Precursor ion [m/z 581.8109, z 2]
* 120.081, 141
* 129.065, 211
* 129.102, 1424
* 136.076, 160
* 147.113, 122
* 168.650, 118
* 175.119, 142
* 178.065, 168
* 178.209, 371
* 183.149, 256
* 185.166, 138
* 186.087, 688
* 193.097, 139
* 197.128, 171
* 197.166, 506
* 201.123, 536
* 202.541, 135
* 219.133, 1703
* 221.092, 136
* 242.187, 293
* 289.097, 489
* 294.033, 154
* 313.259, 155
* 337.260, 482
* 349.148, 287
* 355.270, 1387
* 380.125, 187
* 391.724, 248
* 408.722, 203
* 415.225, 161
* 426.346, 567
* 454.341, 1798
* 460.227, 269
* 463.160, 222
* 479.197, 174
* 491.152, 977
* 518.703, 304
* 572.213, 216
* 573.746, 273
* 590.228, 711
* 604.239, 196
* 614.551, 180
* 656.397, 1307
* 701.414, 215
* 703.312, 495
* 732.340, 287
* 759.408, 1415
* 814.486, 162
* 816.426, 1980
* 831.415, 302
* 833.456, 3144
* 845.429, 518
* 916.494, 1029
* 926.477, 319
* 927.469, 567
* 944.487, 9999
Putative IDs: {"KIIVSDCGQLS": 0.99}
PTMs: none
Molecular formula: C49H87N13O17S
Monoisotopic mass: 1161.6064 Da
Precursor error: +0.8 ppm
Explained intensity: 64%
Bond coverage: 7 of 10
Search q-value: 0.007
From protein: Peptidyl-prolyl cis-trans isomerase (LOC113500627, A0A7E5WAQ5)
Taxon: Trichoplusia ni
Residues whose order the peaks leave open: K1-I2, S5-D6, L10-S11
Ion assignments: int. GQ 186.087 | y2-H2O 201.123 | y2 219.133 | b2 242.187 | int. CGQ 289.097 | b3-H2O 337.260 | b3 355.270 | b8++ 408.722 | a4 426.346 | b4 454.341 | y6-H2O 604.239 | b6 656.397 | b7 759.408 | b8 816.426 | a9 916.494 | b9-H2O 926.477 | b9-NH3 927.469 | b9 944.487

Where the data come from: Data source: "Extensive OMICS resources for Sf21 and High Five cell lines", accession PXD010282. The study's record names Spodoptera frugiperda and Trichoplusia ni. Sample conditions: strain: High Five; material: cells; extract: tryptic peptides, high pH reversed-phase prefractionated; method: MaxQuant Andromeda peak list, HCD FTMS. Protein digestion was performed with trypsin. The peak lists were processed by MaxQuant, which moves fragments of known charge to their 1+ m/z.